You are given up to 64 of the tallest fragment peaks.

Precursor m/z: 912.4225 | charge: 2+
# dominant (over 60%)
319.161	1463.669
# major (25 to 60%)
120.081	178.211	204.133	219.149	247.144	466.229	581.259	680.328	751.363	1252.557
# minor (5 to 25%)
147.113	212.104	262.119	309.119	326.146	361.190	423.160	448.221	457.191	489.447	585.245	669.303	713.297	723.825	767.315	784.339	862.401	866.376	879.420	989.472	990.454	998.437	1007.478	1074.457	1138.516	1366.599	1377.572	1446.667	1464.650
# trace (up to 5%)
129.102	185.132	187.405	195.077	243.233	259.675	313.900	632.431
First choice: VFNPNNMQQAVDFN[+0.9840]GK
Reliability: secure
PTMs: deamidation on N14 | Formula: C79H118N22O26S | Calculated monoisotopic mass: 1822.8308 Da | Precursor error: -0.2 ppm | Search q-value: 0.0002 | Taxon: Trichoplusia ni | Measured neutral mass: 1822.830 Da | Stretches of unproven order: V1-F2
Fragment annotation: 147.113 (y1) | 204.133 (y2) | 319.161 (y3) | 466.229 (y4) | 581.259 (y5) | 680.328 (y6) | 751.363 (y7) | 879.420 (y8) | 1007.478 (y9) | 1138.516 (y10) | 1252.557 (y11) | 1366.599 (y12) | 1463.669 (y13) | 247.144 (b2) | 361.190 (b3) | 129.102 (y1-H2O) | 448.221 (y4-H2O) | 862.401 (y8-NH3) | 989.472 (y9-H2O) | 990.454 (y9-NH3) | 723.825 (y13-NH3²⁺) | 669.303 (b6-NH3) | 219.149 (a2) | 212.104 (NP internal) | 262.119 (FN internal) | 326.146 (NPN internal) | 585.245 (PNNMQ internal) | 120.081 (imm F)

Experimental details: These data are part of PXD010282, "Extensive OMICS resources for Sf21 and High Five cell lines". The study's record names Spodoptera frugiperda and Trichoplusia ni. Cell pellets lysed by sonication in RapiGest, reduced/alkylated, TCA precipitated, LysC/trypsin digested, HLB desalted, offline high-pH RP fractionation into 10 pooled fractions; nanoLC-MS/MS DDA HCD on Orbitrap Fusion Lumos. Sample conditions: strain: High Five; material: cells; extract: tryptic peptides, high pH reversed-phase prefractionated; method: MaxQuant Andromeda peak list, HCD FTMS. Proteolysis was carried out with trypsin. These are deconvoluted peaks, so an ion of higher charge, the precursor included, can appear at its 1+ m/z.